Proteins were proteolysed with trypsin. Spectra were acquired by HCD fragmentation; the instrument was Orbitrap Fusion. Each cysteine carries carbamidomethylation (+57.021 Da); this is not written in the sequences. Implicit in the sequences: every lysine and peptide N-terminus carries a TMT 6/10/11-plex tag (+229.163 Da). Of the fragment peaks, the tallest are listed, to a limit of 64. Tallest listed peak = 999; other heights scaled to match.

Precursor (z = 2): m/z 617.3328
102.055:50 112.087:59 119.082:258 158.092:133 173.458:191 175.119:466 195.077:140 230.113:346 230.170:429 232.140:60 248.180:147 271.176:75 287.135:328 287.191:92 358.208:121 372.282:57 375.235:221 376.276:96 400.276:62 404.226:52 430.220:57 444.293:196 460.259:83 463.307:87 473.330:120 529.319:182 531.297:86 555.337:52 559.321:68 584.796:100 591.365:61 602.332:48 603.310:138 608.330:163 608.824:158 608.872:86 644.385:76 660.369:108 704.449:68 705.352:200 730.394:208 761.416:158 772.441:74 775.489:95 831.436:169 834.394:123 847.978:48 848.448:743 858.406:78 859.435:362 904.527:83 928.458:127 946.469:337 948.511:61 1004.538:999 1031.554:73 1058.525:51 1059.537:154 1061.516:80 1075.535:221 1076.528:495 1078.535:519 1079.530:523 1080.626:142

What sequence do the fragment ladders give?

A precursor at m/z 617.3328 with charge 2+ means a neutral mass of 1232.651 Da.

y ladder (C-terminus first), start = water + proton (19.018):
y1 175.119: +156.101 = R
y3 375.235: +200.116 = a gap, perhaps L/I + S, or T + V
y ion 705.352: +330.117 = residues not identified by this step
y ion 834.394: +129.042 = E
Step from the final y ion to the whole peptide (MH+): 399.26 = a gap, perhaps A + V, or G + L/I, after taking off the terminal +229.16

Take a proton (1.007) as the start and read the b series from the N-terminus:
b1 287.191: +286.184 = G with the terminal +229.16
b2 400.276: +113.085 = L/I
b3 529.319: +129.043 = E
b5 730.394: +201.075 = a gap, perhaps N + S
b6 859.435: +129.041 = E
b7 946.469: +87.034 = S
From the final b ion to the full peptide (MH+, water subtracted): 269.18 = a gap, perhaps L/I + R

Across the two ladders, b 946.469 to the complement of y 175.119: 113.08 = L/I

Sequence with mass gaps: GLE[gap 201.075]ESLR. Read L as L or I.

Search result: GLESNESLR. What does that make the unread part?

201.075 = SN (calculated 201.075)
Whole peptide: calculated 1232.656 Da, measured 1232.651.

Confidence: 99%
Identified fragments: 175.12: y1+ +R; 375.24: y3+ +SL; 705.35: y6+ +SNE; 834.39: y7+ +E; 287.19: b1+ +G; 400.28: b2+ +L; 529.32: b3+ +E; 730.39: b5+ +SN; 859.44: b6+ +E; 946.47: b7+ +S; 158.09: y1-NH3+; 271.18: y2-NH3+; 358.21: y3-NH3+; 928.46: b7-H2O+; 372.28: a2+; 831.44: a6+; 608.33: parent-H2O++; 608.82: parent-NH3++; 102.06: E immonium; 112.09: R-NH3 immonium; 230.17: cleaved tag